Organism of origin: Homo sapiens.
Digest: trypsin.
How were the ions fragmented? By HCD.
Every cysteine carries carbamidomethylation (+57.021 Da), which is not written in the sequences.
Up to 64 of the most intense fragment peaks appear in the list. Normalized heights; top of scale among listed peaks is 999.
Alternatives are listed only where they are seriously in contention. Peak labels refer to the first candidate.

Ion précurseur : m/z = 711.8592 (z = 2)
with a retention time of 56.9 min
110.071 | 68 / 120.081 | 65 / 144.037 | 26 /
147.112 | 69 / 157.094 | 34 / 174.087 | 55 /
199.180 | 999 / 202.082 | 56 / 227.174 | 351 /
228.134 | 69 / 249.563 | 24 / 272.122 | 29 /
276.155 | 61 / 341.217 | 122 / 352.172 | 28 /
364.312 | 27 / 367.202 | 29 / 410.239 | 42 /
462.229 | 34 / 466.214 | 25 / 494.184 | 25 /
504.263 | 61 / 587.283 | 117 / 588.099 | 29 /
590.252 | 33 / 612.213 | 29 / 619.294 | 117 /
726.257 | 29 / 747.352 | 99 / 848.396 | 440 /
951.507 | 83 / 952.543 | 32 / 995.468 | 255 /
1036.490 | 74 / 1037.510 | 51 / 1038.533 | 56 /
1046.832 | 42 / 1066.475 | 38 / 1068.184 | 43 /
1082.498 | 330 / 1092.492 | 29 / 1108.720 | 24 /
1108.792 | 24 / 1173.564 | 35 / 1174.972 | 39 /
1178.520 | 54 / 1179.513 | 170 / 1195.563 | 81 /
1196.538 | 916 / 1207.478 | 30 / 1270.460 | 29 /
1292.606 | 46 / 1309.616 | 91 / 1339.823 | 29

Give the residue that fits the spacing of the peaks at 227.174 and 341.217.
Measured gap 114.043 versus residue mass 114.043: a match to asparagine (N).

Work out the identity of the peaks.
y1 +K (147.11), y2 +E (276.16), y4 +DI (504.26), y5 +D (619.29), y6 +Q (747.35), y7 +T (848.40), y8 +F (995.47), y9 +S (1082.50), y10 +N (1196.54), y11 +I (1309.62), b2 +II (227.17), b3 +N (341.22), y10-H2O (1178.52), y10-NH3 (1179.51), y11-NH3 (1292.61), b4-H2O (410.24), a2 (199.18), internal-NS-CO (174.09), internal-NS (202.08), internal-IN (228.13), Imm-F (120.08)

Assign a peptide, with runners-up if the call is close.
IINSFTQDDIEK
P(correct): 99%
Lower-ranked matches: -

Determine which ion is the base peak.
The signal at m/z 199.180 is annotated a2: the first 2 residues (II), charge 1+, minus CO.

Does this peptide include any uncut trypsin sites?
No.

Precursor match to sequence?
The expected m/z is 711.8592, making the error 0.0 ppm.

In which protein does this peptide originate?
Leptin receptor (LEPR, P48357), residues 824 to 835.